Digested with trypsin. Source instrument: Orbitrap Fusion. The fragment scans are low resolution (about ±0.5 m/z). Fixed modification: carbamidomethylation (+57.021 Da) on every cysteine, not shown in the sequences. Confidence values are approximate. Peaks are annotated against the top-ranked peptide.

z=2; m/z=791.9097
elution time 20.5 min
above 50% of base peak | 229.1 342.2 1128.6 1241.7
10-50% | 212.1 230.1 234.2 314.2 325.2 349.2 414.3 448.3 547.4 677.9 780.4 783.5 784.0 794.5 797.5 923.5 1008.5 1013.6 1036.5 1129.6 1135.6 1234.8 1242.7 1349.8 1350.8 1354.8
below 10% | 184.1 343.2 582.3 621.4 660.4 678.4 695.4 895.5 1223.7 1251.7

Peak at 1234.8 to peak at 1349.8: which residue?
Spacing 115.0 -> aspartate (D), residue mass 115.0.

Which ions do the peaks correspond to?
234.2 [y2 +SK], 349.2 [y3 +D], 448.3 [y4 +V], 547.4 [y5 +V], 660.4 [y6 +I], 797.5 [y7 +H], 1013.6 [y9 +TD], 1128.6 [y10 +D], 1241.7 [y11 +I], 621.4 [y11(2+)], 1354.8 [y12 +I], 677.9 [y12(2+)], 229.1 [b2 +NN], 342.2 [b3 +I], 923.5 [b8], 1036.5 [b9 +I], 1135.6 [b10 +V], 1234.8 [b11 +V], 1349.8 [b12 +D], 780.4 [y7-NH3], 1223.7 [y11-H2O], 212.1 [b2-NH3], 325.2 [b3-NH3], 314.2 [a3], 1008.5 [a9], 895.5 [y8-NH3 or a8], 1129.6 [y10 iso1], 1242.7 [y11 iso1], 1350.8 [b12 iso1]

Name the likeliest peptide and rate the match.
NNIIDTDHIVVDSK
Chance of being right: 99%
Other candidates: -